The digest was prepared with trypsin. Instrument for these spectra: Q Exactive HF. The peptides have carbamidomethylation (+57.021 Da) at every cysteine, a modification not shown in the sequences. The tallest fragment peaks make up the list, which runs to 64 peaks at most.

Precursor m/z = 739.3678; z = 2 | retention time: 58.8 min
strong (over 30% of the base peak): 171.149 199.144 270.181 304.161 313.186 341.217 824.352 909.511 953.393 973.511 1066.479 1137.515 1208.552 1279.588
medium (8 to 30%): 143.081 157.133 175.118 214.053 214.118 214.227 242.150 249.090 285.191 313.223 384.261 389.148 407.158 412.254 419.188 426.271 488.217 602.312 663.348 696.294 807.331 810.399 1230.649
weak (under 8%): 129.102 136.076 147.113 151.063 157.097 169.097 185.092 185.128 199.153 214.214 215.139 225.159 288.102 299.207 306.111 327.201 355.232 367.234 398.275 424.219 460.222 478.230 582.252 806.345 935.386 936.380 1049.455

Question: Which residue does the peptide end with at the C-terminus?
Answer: Arginine (R)

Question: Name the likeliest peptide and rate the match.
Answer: VVAAAIEQNYDER, secure, 99%

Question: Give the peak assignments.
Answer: y7 953.393, a2 171.149, b2 199.144, y8 1066.479, y11 1279.588, b3 270.181, y2 304.161, y9 1137.515, int VAAA 313.186, y10 1208.552, b4 341.217, y6 824.352, int AAA 214.118, y1 175.118, int VAA 242.150, b5 412.254, y5 696.294, int AI-CO 157.133, y3 419.188, y6-NH3 807.331, a4 313.223, int AA 143.081, a5 384.261, int AAAI 327.201, y8-NH3 1049.455, imm Y 136.076, y7-H2O 935.386, y4 582.252, y6-H2O 806.345, int AI 185.128

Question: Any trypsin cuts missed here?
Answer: None.